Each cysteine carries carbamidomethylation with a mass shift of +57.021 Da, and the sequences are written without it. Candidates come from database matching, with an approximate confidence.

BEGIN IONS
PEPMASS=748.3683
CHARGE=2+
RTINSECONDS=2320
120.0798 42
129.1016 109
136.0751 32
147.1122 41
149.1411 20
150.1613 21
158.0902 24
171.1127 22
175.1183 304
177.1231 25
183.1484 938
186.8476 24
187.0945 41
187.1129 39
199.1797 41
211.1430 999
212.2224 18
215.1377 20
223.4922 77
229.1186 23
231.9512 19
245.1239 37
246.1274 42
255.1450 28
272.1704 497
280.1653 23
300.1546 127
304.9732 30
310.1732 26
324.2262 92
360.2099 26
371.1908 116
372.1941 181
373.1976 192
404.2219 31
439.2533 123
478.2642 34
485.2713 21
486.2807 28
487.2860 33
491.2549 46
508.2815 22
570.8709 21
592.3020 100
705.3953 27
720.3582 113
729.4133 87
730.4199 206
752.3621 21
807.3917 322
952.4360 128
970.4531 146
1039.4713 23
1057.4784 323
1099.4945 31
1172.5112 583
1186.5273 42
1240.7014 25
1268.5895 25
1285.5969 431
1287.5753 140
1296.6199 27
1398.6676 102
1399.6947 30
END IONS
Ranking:
1. PLIDSYSQTSGTAR [99%]
Modifications: none | Explained intensity: 64% | Protein's organism: Mus musculus | Observed mass: 1494.722 Da | Stretches of unproven order: G11-A13
Peak identities: [(136.08, "Y immonium"), (158.09, "y1-17"), (175.12, "y1"), (183.15, "a2"), (211.14, "b2"), (229.12, "int ID"), (324.23, "b3"), (404.22, "y4"), (439.25, "b4"), (491.25, "y5"), (592.30, "y6"), (720.36, "y7"), (807.39, "y8"), (952.44, "y9-18"), (970.45, "y9"), (1039.47, "y10-18"), (1057.48, "y10"), (1172.51, "y11"), (1285.60, "y12"), (1398.67, "y13")]

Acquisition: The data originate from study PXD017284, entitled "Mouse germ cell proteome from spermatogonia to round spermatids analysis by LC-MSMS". The origin of the sample is Mus musculus. The sample was digested using trypsin. Setup: Q Exactive HF, HCD.